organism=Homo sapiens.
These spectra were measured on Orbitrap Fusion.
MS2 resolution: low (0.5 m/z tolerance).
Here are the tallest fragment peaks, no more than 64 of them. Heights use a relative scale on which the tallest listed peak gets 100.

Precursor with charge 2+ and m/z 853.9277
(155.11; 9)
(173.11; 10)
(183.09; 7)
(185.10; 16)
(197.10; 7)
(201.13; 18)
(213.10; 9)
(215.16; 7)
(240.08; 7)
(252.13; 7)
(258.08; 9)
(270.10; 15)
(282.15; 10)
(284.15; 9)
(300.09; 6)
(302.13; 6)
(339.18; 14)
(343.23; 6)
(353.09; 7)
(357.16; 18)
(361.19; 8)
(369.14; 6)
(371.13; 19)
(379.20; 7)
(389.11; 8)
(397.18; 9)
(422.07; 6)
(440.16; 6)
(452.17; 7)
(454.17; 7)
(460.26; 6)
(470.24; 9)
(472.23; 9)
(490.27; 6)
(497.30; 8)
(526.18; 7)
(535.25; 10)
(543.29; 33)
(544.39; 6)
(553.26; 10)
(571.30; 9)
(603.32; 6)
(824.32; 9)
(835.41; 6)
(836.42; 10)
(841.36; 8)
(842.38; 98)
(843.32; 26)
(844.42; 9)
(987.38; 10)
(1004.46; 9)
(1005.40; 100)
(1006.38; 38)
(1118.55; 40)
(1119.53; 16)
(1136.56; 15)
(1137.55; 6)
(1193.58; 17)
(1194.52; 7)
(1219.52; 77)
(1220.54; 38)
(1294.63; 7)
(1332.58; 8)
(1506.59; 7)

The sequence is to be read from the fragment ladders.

Neutral mass 1705.841 Da (precursor m/z 853.9277, 2+).

The y series goes from the C-terminus, and its starting value is water plus a proton (19.018):
y? 185.10: +166.08 = a gap (residues unknown)
y? 282.15: +97.05 = P
y? 369.14: +86.99 = S
y? 543.29: +174.15 = a gap consistent with S + S
y? 842.38: +299.09 = a gap (could be L/I + W, in either order)
y? 1005.40: +163.02 = Y
y? 1118.55: +113.15 = L/I
y? 1219.52: +100.97 = T
y? 1332.58: +113.06 = L/I
y? 1506.59: +174.01 = a gap consistent with S + S
The gap from the last y ion to the whole peptide (MH+) is 200.26, which corresponds to a gap (could be A + E, or L/I + S, or T + V, in either order)

Combined: [gap 200.26][gap 174.01]LTLY[gap 299.09][gap 174.15]SP[gap 166.08]. These steps give only the mass of each gap. L stands for leucine or isoleucine, which have the same mass.

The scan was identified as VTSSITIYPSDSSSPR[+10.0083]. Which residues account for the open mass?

200.26 Da is VT, whose residues add up to 200.116.
174.01 Da is SS, whose residues add up to 174.064.
299.09 Da is PSD, whose residues add up to 299.112.
174.15 Da is SS, whose residues add up to 174.064.
166.08 Da is R[+10.0083], whose residues add up to 166.109.
Calculated mass 1705.840 Da; observed 1705.841 Da.

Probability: 99%
Matched peaks: [(173.11, "a2"), (183.09, "b2-H2O"), (185.10, "y1"), (201.13, "b2"), (270.10, "b3-H2O"), (282.15, "y2"), (357.16, "b4-H2O"), (369.14, "y3"), (460.26, "a5"), (470.24, "b5-H2O"), (526.18, "y5-NH3"), (543.29, "y5"), (544.39, "y5+i"), (571.30, "b6-H2O"), (824.32, "y8-H2O"), (842.38, "y8"), (843.32, "y8+i"), (987.38, "y9-H2O"), (1005.40, "y9"), (1006.38, "y9+i"), (1118.55, "y10"), (1119.53, "y10+i"), (1136.56, "a11"), (1219.52, "y11"), (1220.54, "y11+i"), (1332.58, "y12"), (1506.59, "y14")]